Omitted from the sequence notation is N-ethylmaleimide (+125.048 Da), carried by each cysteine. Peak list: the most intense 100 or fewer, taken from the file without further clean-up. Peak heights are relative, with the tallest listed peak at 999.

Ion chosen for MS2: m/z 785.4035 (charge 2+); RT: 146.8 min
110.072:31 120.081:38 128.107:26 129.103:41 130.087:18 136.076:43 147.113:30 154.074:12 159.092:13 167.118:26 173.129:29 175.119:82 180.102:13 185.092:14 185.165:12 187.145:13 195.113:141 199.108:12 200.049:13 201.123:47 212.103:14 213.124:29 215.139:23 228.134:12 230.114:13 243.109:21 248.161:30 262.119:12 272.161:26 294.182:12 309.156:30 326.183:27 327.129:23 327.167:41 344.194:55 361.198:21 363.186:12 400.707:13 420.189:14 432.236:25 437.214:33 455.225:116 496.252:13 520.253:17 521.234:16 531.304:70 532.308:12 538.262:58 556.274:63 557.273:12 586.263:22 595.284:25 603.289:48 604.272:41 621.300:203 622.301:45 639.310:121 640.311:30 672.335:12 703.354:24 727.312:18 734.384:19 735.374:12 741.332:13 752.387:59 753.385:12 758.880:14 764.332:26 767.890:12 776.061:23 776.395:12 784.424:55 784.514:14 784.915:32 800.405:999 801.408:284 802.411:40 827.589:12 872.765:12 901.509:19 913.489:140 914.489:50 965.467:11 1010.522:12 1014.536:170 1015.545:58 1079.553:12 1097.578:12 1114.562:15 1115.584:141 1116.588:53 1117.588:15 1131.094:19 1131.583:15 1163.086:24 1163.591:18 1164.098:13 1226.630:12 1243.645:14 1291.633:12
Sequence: [Acetyl]-LGNQTTIPGDVAWR
Probability: 0.85
Not ruled out: something else (0.15)
Error: -1.4 ppm
Backbone bonds with an ion: 11 of 13
Measured neutral mass: 1568.792 Da
Assignments: a1 (128.107); immonium W (159.092); y1 (175.119); int(TI-28) (187.145); b2-18 (195.113); int(QT-18) (212.103); b2 (213.124); int(TI) (215.139); int(QT) (230.114); int(NQ) (243.109); b3-18 (309.156); b3 (327.167); y2 (361.198); y7^2+ (400.707); y3 (432.236); b4-18 (437.214); b4 (455.225); y4 (531.304); y4 isotope (532.308); b5-18 (538.262); b5 (556.274); b5 isotope (557.273); b6-18 (639.310); b6-18 isotope (640.311); y6 (703.354); b7-18 (752.387); b7-18 isotope (753.385); prec-18^2+ (776.395); y7 (800.405); y7 isotope (801.408); y7 2nd isotope (802.411); y8 (913.489); y8 isotope (914.489); y9 (1014.536); y9 isotope (1015.545); y10-18 (1097.578); y10 (1115.584); y10 isotope (1116.588); y10 2nd isotope (1117.588); y11 (1243.645)

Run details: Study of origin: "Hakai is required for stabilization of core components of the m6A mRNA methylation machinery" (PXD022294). organism=Drosophila melanogaster. Recorded for this sample: strain: S2R+; material: cells; genotype: control knockdown (lacZ dsRNA). Digested with trypsin. Instrument: Q Exactive Plus (fragmentation by HCD).